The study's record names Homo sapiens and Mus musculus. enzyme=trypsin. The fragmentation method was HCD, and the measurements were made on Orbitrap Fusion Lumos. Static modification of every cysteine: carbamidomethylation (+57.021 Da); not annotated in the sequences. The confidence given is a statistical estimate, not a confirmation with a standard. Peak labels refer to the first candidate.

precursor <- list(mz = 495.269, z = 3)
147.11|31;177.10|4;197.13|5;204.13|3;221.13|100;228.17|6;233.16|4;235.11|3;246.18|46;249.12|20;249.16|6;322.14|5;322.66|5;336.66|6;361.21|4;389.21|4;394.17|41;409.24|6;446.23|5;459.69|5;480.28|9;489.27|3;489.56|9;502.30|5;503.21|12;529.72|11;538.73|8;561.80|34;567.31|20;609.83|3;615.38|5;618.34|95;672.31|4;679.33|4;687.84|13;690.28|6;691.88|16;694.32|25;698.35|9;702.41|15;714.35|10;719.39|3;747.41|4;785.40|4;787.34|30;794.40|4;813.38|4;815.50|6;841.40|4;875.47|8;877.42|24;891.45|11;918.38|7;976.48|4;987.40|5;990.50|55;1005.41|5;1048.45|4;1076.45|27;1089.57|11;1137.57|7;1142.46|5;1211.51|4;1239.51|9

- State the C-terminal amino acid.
  The residue is lysine (K).

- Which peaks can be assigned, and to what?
  147.11 (y(1)), 221.13 (a(2)), 228.17 (y(2)-H2O), 246.18 (y(2)), 249.12 (b(2)), 361.21 (y(3)), 489.27 (y(4)), 561.80 (y(9) 2+), 609.83 (y(10)-NH3 2+), 618.34 (y(10) 2+), 691.88 (y(11) 2+)

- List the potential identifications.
  TFLYSRQVQDVK
How sure: high, 99%

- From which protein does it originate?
  Isoform 2 of HBS1-like protein (HBS1L, Q9Y450-2, Homo sapiens), residues 586 to 597.